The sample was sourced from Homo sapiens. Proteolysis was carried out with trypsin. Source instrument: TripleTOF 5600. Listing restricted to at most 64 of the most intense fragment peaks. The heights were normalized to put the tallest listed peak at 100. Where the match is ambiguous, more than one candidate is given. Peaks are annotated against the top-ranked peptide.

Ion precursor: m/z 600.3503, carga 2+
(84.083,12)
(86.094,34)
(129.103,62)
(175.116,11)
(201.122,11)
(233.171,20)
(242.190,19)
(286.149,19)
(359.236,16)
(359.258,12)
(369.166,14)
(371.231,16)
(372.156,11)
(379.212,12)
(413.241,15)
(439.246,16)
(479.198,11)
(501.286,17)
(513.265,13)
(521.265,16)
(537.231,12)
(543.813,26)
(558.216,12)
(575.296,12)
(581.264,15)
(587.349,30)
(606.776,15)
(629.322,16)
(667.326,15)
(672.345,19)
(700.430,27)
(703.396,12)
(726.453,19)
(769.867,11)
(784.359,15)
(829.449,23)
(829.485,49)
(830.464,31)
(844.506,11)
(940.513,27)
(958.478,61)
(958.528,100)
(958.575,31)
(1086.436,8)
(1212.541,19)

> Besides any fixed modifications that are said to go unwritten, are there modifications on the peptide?
No, there is none to report.

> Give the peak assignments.
86.094 immonium L/I; 175.116 y1; 242.190 b2; 359.236 y3; 371.231 b3; 413.241 internal LIDA; 543.813 y9^2; 587.349 y5; 700.430 y6; 726.453 b6; 829.485 y7; 940.513 y8-18; 958.528 y8

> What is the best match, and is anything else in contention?
LKEELIDAIR (prob. 0.99)

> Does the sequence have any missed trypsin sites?
1 altogether: after K2.

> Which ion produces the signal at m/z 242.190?
m/z 242.190: b2, the first 2 residues (LK), charge 1+.

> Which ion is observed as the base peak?
The ion observed at m/z 958.528 is y8. It represents the last 8 residues (EELIDAIR), charge 1+.